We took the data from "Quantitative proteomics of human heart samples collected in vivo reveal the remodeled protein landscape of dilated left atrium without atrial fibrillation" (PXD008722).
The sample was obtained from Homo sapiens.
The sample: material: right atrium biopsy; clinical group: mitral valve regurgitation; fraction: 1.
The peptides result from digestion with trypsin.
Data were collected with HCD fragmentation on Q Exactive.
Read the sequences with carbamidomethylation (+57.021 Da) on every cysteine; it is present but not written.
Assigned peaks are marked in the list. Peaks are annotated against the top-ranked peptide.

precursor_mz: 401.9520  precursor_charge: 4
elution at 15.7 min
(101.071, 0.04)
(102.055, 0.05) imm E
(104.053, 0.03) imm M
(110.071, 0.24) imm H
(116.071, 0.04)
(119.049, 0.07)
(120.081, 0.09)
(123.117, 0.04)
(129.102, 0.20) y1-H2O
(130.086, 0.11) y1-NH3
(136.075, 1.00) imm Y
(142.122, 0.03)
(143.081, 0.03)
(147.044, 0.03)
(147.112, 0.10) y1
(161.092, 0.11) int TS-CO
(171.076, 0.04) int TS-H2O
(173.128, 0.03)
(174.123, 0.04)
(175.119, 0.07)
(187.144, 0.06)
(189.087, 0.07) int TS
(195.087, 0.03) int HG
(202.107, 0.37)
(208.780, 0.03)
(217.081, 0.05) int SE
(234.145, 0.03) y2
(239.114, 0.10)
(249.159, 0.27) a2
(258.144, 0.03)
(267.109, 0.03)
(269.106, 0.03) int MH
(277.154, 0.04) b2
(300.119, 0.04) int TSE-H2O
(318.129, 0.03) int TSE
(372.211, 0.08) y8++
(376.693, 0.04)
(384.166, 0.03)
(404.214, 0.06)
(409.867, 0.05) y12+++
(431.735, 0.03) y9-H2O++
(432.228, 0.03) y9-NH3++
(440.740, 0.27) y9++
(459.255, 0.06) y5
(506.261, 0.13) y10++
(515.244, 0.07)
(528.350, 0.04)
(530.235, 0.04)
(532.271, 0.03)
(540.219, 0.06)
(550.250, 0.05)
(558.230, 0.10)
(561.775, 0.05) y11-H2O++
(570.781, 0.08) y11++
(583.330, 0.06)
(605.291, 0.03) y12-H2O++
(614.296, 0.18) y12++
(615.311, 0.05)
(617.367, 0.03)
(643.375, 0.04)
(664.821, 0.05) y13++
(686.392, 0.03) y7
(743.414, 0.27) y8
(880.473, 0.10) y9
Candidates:
#1 YLTSEMHGARPGASK	0.99
Monoisotopic mass: 1603.7777 Da; Precursor mass error: +0.8 ppm; Backbone bonds with an ion: 10 of 14; Taxon: Homo sapiens; Precursor neutral mass: 1603.779 Da; Residues whose order the peaks leave open: Y1-L2, A9-R10, P11-A13